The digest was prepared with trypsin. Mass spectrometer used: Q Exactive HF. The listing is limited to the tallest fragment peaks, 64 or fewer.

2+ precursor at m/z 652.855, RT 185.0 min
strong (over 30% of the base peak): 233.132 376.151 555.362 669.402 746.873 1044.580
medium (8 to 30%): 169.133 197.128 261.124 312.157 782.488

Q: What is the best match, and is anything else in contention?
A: M(+15.99)LDFLNPILGR - 99%

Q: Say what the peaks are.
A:
555.362  y5
669.402  y6
782.488  y7
1044.580  y9
261.124  b2
376.151  b3
197.128  b2-CH4SO
312.157  b3-CH4SO
233.132  a2

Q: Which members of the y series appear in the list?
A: y5, y6, y7 and y9.

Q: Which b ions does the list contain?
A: b2 and b3.

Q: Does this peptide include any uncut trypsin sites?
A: The peptide contains none.

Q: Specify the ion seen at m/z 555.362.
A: m/z 555.362 is due to y5, that is, the last 5 residues (PILGR), charge 1+.